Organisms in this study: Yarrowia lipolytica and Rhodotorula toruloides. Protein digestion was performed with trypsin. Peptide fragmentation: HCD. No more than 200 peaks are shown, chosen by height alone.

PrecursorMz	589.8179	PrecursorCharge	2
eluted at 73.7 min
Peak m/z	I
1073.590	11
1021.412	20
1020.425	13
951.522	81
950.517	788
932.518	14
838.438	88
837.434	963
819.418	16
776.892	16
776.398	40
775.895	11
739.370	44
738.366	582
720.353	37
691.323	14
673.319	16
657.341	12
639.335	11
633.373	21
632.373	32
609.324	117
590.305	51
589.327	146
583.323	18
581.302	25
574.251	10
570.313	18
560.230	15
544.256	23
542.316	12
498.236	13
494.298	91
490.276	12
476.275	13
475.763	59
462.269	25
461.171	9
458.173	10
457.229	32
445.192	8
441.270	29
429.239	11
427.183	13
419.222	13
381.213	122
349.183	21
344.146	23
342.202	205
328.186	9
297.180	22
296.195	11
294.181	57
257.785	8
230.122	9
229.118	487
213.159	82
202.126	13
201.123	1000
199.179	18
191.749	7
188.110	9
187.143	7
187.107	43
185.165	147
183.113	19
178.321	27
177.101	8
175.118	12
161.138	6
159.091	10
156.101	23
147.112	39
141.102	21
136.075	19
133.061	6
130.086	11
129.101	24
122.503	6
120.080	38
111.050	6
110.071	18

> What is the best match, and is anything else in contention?
DIIVEDISFK
Certainty: almost certain, 99%

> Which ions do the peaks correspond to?
147.112 → y1
294.181 → y2
381.213 → y3
494.298 → y4
609.324 → y5
738.366 → y6
837.434 → y7
419.222 → y7 2+
950.517 → y8
475.763 → y8 2+
229.118 → b2
342.202 → b3
441.270 → b4
570.313 → b5
129.101 → y1-H2O
130.086 → y1-NH3
720.353 → y6-H2O
819.418 → y7-H2O
201.123 → a2
542.316 → a5
581.302 → precursor-NH3 2+
185.165 → int(IV-CO)
213.159 → int(IV)
344.146 → int(VED)
445.192 → int(EDIS)
457.229 → int(IVED)
120.080 → imm F
202.126 → a2 13C
230.122 → b2 13C
739.370 → y6 13C
838.438 → y7 13C
951.522 → y8 13C

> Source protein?
BY PROTMAP: gi|647397055|emb|CDR39823.1| RHTO0S04e10198g1_1 [Rhodosporidium toruloides] (FGENESH: predicted gene_1.416, A0A0K3C7T5, Rhodotorula toruloides), residues 377 to 386 (shared; other genes: 3).

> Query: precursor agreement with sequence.
Using the theoretical m/z of 589.8188, one obtains an error of -1.5 ppm.

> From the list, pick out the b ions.
b2, b3, b4 and b5.

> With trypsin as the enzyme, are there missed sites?
Missed sites: 0.